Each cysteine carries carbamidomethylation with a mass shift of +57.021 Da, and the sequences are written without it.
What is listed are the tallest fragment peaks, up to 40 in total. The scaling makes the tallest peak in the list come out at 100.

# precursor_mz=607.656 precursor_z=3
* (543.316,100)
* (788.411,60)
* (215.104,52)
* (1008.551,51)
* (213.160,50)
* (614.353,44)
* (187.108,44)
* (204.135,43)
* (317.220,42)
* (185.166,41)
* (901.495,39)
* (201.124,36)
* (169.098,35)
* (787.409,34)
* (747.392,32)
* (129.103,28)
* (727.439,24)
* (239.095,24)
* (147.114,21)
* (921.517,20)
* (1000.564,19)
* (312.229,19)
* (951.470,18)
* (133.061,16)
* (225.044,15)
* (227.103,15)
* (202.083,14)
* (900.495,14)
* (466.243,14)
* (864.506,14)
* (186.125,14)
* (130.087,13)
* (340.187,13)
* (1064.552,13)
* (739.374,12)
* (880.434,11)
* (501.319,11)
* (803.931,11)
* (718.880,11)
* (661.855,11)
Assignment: VDLGNSNLSGHLAPELGK, secure, 99%
Modifications: none; Calculated monoisotopic mass: 1819.9428 Da; Matched intensity: 61%; Cleavages seen: 12 of 17; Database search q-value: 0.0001; Observed mass: 1819.946 Da
Labelled peaks: 147.11 -> y1, 204.14 -> y2, 317.22 -> y3, 543.32 -> y5, 614.35 -> y6, 727.44 -> y7, 921.52 -> y9, 1008.55 -> y10, 661.86 -> y13++, 718.88 -> y14++, 747.39 -> y15++, 803.93 -> y16++, 215.10 -> b2, 129.10 -> y1-H2O, 130.09 -> y1-NH3, 186.13 -> y2-H2O, 187.11 -> a2, 169.10 -> int(AP), 201.12 -> int(LS), 202.08 -> int(NS), 227.10 -> int(PE), 340.19 -> int(PEL)

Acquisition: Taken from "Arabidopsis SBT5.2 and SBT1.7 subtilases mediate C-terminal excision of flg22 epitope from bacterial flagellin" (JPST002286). The sample: organism: Arabidopsis thaliana; strain: Columbia; material: submerged culture medium; genotype: wild type; medium: B5 liquid medium with 1% sucrose; extract: Lys-C/trypsin digest. The digest was prepared with trypsin. The peptide ions were fragmented by HCD; the mass spectrometer was Q Exactive.